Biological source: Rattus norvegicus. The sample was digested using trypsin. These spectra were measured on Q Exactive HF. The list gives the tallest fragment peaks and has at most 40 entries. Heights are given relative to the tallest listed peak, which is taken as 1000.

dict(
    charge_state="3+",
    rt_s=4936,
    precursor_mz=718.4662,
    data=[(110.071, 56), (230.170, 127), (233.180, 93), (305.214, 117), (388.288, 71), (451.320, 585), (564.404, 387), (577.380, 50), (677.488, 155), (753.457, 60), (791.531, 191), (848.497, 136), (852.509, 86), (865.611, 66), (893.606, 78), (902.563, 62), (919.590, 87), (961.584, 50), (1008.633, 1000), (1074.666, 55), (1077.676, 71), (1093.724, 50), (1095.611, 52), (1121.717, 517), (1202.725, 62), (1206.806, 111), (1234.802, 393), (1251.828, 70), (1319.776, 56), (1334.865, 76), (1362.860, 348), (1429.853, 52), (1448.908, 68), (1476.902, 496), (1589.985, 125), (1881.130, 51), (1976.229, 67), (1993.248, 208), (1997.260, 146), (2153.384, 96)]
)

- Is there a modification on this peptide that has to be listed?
  Yes. Reportable: a TMTpro tag on the N-terminus, a TMTpro tag on K1 and a TMTpro tag on K11.

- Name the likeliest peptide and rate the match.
  (+304.21)-K(+304.21)GVDLLQNLIK(+304.21)
Estimated confidence: almost certain

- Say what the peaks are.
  {"intact tag": 305.214, "y1": 451.320, "y2": 564.404, "y3": 677.488, "y4": 791.531, "a3": 865.611, "b3": 893.606, "y5-17": 902.563, "y5": 919.590, "b4": 1008.633, "a5": 1093.724, "b5": 1121.717, "a6": 1206.806, "b6": 1234.802, "a7": 1334.865, "b7": 1362.860, "a8": 1448.908, "b8": 1476.902, "b9": 1589.985, "parent": 2153.384}

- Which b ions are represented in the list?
  b3, b4, b5, b6, b7, b8 and b9.

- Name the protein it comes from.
  Arf-GAP with SH3 domain, ANK repeat and PH domain-containing protein 1 (Asap1, Q1AAU6), residues 232 to 242 (not unique: other genes encoding it, 1).

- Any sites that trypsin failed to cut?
  n = 1; after K1.